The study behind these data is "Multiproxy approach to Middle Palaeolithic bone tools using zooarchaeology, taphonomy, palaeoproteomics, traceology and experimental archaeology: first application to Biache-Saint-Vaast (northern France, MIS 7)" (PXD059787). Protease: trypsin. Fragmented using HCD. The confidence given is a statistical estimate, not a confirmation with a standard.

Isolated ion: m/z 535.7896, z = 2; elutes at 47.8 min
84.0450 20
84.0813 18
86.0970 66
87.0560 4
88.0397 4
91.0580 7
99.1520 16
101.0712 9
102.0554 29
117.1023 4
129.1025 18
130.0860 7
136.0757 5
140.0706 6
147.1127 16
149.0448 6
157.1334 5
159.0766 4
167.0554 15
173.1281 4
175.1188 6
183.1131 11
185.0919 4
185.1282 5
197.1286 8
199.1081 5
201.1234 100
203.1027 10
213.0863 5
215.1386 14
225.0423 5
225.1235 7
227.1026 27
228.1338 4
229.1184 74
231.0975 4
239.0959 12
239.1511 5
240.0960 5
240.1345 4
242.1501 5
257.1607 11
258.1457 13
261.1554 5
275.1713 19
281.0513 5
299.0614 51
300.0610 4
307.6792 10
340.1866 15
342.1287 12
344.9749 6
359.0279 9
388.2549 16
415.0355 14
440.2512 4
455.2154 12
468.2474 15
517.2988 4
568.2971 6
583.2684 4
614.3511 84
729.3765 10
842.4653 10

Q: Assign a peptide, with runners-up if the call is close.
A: LDIDPEIQK 99%

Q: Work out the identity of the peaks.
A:
147.1127,y1 +K
275.1713,y2 +Q
388.2549,y3 +I
517.2988,y4 +E
614.3511,y5 +P
307.6792,y5++
729.3765,y6 +D
842.4653,y7 +I
229.1184,b2 +LD
129.1025,y1-H2O
130.0860,y1-NH3
257.1607,y2-H2O
258.1457,y2-NH3
201.1234,a2
185.0919,int DP-CO
199.1081,int PE-CO
213.0863,int DP
227.1026,int PE
242.1501,int IQ
340.1866,int PEI
342.1287,int DPE
455.2154,int IDPE
468.2474,int PEIQ
84.0450,imm E-H2O
84.0813,imm K-NH3
86.0970,imm L/I
88.0397,imm D
101.0712,imm Q
102.0554,imm E